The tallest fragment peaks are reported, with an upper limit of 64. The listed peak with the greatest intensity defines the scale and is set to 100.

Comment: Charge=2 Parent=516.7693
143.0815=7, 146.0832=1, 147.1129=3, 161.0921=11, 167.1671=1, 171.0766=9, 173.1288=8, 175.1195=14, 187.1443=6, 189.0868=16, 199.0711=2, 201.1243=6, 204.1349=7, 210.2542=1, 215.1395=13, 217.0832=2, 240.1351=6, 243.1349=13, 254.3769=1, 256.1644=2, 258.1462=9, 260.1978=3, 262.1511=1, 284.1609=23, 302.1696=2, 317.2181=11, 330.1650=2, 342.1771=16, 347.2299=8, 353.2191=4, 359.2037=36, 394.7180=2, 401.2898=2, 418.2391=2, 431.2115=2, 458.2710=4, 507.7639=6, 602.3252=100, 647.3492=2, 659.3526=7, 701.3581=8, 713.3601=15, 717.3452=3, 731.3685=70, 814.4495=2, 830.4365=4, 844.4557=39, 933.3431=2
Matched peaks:
ion	m/z
y1 +R	175.1195
y2 +S	262.1511
y3 +P	359.2037
y4 +V	458.2710
y5 2+ +G	258.1462
y6 +S	602.3252
y7 +E	731.3685
y8 +L	844.4557
b2 +ST	189.0868
b3 +L	302.1696
b4 +E	431.2115
y3-NH3	342.1771
y7-H2O	713.3601
b2-H2O	171.0766
b3-H2O	284.1609
a2	161.0921
parent-H2O 2+	507.7639
internal TL-CO	187.1443
internal ES-H2O	199.0711
internal TL	215.1395
internal ES	217.0832
internal LE	243.1349
internal LES	330.1650
Top candidate: STLESGVPSR
ID confidence: almost certain, 99%
Alternative assignments: none
Formula: C42H73N13O17 | Error: -0.7 ppm | Explained intensity: 80% | Bond coverage: 8 of 9 | Neutral mass: 1031.524 Da | Peptide ends: one end was not made by the enzyme | Residues whose order the peaks leave open: S1-T2

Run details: Source species: Arabidopsis thaliana. Protein cleavage by trypsin.